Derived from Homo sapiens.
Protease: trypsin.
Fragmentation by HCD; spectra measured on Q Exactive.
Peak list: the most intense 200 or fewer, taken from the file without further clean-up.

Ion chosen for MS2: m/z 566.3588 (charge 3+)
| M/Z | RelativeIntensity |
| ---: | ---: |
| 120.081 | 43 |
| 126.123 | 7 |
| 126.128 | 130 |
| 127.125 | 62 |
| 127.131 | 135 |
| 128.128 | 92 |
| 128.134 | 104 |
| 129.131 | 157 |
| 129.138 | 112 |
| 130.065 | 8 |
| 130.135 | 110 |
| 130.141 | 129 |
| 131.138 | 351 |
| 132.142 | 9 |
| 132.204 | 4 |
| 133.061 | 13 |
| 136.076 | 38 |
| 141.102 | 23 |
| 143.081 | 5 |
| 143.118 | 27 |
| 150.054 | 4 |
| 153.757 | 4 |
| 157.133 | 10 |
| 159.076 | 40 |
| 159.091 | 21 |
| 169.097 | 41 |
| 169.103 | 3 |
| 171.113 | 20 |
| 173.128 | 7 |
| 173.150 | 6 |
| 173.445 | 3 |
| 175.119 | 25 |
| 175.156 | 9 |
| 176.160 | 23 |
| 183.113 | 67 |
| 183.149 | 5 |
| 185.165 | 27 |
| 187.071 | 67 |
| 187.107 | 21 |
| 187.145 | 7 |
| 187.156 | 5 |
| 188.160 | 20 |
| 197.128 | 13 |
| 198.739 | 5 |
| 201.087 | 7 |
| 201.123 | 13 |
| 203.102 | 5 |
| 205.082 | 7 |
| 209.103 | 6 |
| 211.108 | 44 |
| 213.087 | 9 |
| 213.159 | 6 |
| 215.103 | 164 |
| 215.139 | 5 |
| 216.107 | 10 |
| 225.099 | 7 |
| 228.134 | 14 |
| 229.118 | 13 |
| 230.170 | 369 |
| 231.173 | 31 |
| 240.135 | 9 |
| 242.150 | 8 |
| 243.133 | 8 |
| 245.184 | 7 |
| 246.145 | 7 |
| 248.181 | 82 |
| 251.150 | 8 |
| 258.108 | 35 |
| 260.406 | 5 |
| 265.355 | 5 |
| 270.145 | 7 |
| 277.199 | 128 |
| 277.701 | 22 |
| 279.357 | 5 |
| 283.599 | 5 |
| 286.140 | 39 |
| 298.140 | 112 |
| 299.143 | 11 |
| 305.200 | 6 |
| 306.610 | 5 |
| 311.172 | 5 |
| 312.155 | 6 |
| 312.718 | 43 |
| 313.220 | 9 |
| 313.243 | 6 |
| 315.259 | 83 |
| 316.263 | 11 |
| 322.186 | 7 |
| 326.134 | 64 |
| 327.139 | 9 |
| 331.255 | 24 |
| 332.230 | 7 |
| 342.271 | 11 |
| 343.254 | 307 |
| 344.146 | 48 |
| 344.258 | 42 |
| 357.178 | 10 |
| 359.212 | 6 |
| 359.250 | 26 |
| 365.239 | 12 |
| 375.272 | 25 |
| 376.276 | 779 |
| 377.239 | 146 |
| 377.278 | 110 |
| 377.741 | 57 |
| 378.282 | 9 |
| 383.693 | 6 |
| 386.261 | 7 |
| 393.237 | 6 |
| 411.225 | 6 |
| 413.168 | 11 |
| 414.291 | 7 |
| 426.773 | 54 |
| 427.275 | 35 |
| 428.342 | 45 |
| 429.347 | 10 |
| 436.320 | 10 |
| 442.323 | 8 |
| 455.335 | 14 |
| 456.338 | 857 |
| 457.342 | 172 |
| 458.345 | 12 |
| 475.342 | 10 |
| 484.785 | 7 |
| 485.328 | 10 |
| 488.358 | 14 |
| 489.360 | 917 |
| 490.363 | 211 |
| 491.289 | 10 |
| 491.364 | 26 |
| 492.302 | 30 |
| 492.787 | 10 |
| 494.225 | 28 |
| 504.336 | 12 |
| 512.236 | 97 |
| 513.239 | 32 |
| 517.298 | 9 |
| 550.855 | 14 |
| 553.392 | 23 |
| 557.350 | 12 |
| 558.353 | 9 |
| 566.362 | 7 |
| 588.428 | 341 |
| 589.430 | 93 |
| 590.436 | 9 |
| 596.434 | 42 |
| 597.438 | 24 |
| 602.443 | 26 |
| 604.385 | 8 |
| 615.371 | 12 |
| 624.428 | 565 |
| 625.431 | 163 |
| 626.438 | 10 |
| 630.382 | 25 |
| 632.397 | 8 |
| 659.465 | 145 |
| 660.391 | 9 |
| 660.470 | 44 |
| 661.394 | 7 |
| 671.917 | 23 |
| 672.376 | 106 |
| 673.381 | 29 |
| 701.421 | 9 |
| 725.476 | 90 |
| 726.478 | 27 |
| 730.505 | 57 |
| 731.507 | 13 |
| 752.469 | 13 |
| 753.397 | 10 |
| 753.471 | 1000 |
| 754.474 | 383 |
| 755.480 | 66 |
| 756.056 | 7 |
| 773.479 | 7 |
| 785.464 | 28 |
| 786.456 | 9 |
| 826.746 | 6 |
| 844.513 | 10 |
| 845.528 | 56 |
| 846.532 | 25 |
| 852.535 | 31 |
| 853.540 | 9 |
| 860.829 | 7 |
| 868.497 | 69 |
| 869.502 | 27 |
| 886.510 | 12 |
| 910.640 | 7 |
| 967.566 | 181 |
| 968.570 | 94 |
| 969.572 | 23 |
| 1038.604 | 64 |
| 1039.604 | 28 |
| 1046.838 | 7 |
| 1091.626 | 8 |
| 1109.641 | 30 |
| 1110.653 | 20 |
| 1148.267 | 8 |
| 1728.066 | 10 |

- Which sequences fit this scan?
  [TMT6plex]-LLPAEVDAAVIK[TMT6plex]
Probability correct: 99%

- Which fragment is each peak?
  reporter at 126.123 | reporter at 126.128 | reporter at 127.125 | reporter at 127.131 | reporter at 128.128 | reporter at 128.134 | reporter at 129.131 | reporter at 129.138 | reporter at 130.135 | reporter at 130.141 | reporter at 131.138 | reporter 13C at 132.142 | internal PA-CO at 141.102 | internal AA at 143.081 | internal AV-CO at 143.118 | internal DA-CO at 159.076 | internal PA at 169.097 | internal AV at 171.113 | internal VI-CO at 185.165 | internal DA at 187.071 | internal VD-CO at 187.107 | internal AE at 201.087 | internal EV-CO at 201.123 | internal EV-H2O at 211.108 | internal VI at 213.159 | internal VD at 215.103 | internal VD 13C at 216.107 | internal EV at 229.118 | intact tag at 230.170 | intact tag 13C at 231.173 | internal AAV at 242.150 | y2++ at 245.184 | internal DAA at 258.108 | internal VDA at 286.140 | internal PAE at 298.140 | internal PAE 13C at 299.143 | a1+ at 315.259 | a1+ 13C at 316.263 | internal EVD-H2O at 326.134 | internal EVD-H2O 13C at 327.139 | b1+ at 343.254 | internal EVD at 344.146 | b1+ 13C at 344.258 | internal VDAA at 357.178 | y1-NH3+ at 359.250 | y1+ at 376.276 | y1+ 13C at 377.278 | y1+ 13C2 at 378.282 | internal LPAE at 411.225 | a2+ at 428.342 | a2+ 13C at 429.347 | b2+ at 456.338 | b2+ 13C at 457.342 | b2+ 13C2 at 458.345 | y2+ at 489.360 | y2+ 13C at 490.363 | y2+ 13C2 at 491.364 | internal PAEVD at 512.236 | internal PAEVD 13C at 513.239 | b3+ at 553.392 | precursor+++ at 566.362 | y3+ at 588.428 | y3+ 13C at 589.430 | y3+ 13C2 at 590.436 | a4+ at 596.434 | a4+ 13C at 597.438 | b4+ at 624.428 | b4+ 13C at 625.431 | b4+ 13C2 at 626.438 | y4+ at 659.465 | y4+ 13C at 660.470 | a5+ at 725.476 | a5+ 13C at 726.478 | y5+ at 730.505 | y5+ 13C at 731.507 | b5+ at 753.471 | b5+ 13C at 754.474 | b5+ 13C2 at 755.480 | y6+ at 845.528 | y6+ 13C at 846.532 | b6+ at 852.535 | b6+ 13C at 853.540 | b7+ at 967.566 | b7+ 13C at 968.570 | b7+ 13C2 at 969.572 | b8+ at 1038.604 | b8+ 13C at 1039.604 | b9-H2O+ at 1091.626 | b9+ at 1109.641 | b9+ 13C at 1110.653

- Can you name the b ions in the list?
  b1, b2, b3, b4, b5, b6, b7, b8 and b9.

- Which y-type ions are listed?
  y1, y2, y3, y4, y5 and y6.

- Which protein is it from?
  Zinc finger ZZ-type and EF-hand domain-containing protein 1 (ZZEF1, O43149), residues 2147 to 2158.

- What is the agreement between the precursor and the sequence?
  Compared with the calculated m/z (566.3586), the error amounts to +0.3 ppm.